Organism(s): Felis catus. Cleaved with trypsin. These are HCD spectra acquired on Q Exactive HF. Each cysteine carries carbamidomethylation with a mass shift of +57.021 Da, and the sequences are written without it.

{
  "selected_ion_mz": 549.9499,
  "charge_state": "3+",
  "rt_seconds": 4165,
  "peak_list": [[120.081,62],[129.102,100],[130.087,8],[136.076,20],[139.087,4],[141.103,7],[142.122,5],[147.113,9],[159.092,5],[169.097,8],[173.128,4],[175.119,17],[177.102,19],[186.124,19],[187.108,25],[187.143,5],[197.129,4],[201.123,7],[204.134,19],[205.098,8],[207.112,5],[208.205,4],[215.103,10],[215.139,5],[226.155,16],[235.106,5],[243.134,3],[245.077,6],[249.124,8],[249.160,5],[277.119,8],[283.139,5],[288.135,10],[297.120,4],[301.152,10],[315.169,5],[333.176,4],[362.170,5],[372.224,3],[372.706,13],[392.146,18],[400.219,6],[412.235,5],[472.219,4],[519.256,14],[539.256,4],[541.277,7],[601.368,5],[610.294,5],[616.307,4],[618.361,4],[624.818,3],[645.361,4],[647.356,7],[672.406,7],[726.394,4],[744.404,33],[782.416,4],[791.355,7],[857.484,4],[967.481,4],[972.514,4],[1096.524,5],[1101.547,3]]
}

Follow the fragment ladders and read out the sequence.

The precursor sits at m/z 549.9499 with charge 3+, so the neutral mass is 1646.828 Da.

y ions, from the C-terminus, starting at water plus a proton (19.018):
y1 147.113: +128.095 = K
y2 204.134: +57.021 = G
y3 333.176: +129.042 = E
y4 519.256: +186.080 = W
y5 647.356: +128.100 = K
y6 744.404: +97.048 = P
y7 857.484: +113.080 = L/I
y8 972.514: +115.030 = D
y9 1101.547: +129.033 = E
Step from the last y ion to MH+: 546.29 = a stretch of undetermined residues

b series, read from the N-terminus, beginning at a proton (1.007):
b2 186.124: +185.117 = possibly G + K
b3 301.152: +115.028 = D
b4 400.219: +99.067 = V
b? 791.355: +391.136 = a stretch of undetermined residues

Across the two ladders, b 400.219 to the complement of y 1101.547: 147.08 = F

Sequence with mass gaps: <gap 185.117>DVFEDLPKWEGK. Each L may be isoleucine.

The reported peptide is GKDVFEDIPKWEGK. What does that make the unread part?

185.117: GK, 185.116 by calculation
The whole peptide comes to 1646.830 Da, against 1646.828 measured.

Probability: 0.99
Peak identities: 147.113 = y1; 204.134 = y2; 333.176 = y3; 519.256 = y4; 647.356 = y5; 744.404 = y6; 372.706 = y6(2+); 857.484 = y7; 972.514 = y8; 1101.547 = y9; 624.818 = y10(2+); 186.124 = b2; 301.152 = b3; 400.219 = b4; 791.355 = b7; 129.102 = y1-H2O; 130.087 = y1-NH3; 187.108 = y2-NH3; 315.169 = y3-H2O; 726.394 = y6-H2O; 616.307 = y10-NH3(2+); 169.097 = b2-NH3; 283.139 = b3-H2O; 372.224 = a4; 215.103 = internal DV; 226.155 = internal PK; 245.077 = internal ED; 249.124 = internal FE-CO; 277.119 = internal FE; 362.170 = internal DVF; 392.146 = internal FED; 412.235 = internal PKW; 541.277 = internal PKWE; 120.081 = F immonium; 159.092 = W immonium